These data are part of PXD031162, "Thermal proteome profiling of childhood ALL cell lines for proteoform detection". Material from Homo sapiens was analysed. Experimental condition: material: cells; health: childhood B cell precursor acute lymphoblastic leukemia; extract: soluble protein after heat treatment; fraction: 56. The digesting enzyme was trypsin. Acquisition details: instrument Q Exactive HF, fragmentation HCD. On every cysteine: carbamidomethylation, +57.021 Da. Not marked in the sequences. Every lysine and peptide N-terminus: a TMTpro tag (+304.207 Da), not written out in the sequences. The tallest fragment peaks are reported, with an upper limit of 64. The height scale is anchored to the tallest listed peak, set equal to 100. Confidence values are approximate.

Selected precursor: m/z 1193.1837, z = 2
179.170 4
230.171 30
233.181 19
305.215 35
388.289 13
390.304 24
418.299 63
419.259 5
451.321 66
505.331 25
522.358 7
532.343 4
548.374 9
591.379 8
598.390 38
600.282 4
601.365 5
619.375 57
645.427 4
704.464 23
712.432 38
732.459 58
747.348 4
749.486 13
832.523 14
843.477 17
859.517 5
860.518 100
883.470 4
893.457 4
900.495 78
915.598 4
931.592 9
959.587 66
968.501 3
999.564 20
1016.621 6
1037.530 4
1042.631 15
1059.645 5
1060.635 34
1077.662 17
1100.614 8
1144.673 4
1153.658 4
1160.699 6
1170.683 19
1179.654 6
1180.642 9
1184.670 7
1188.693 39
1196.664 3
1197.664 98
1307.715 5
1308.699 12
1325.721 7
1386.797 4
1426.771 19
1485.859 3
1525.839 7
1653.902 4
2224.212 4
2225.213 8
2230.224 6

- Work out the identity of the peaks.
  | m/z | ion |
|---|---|
| 451.32 | y1 |
| 598.39 | y2 |
| 712.43 | y3 |
| 843.48 | y4 |
| 900.50 | y5 |
| 999.56 | y6 |
| 1100.61 | y7 |
| 1197.66 | y8 |
| 1325.72 | y9 |
| 1426.77 | y10 |
| 1525.84 | y11 |
| 1653.90 | y12 |
| 418.30 | b1 |
| 505.33 | b2 |
| 619.38 | b3 |
| 732.46 | b4 |
| 860.52 | b5 |
| 959.59 | b6 |
| 1060.64 | b7 |
| 1188.69 | b8 |
| 1386.80 | b10 |
| 1485.86 | b11 |
| 883.47 | y5-NH3 |
| 1179.65 | y8-H2O |
| 1180.64 | y8-NH3 |
| 1307.72 | y9-H2O |
| 1308.70 | y9-NH3 |
| 601.37 | b3-H2O |
| 1042.63 | b7-H2O |
| 1170.68 | b8-H2O |
| 390.30 | a1 |
| 591.38 | a3 |
| 704.46 | a4 |
| 832.52 | a5 |
| 931.59 | a6 |
| 1160.70 | a8 |
| 1184.67 | precursor-NH3 2+ |
| 600.28 | PTVGMN internal |
| 305.22 | cleaved tag |

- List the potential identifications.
  * LSNLQVTQPTVGMNFK: 0.99

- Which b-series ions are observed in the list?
  b1, b2, b3, b4, b5, b6, b7, b8, b10 and b11.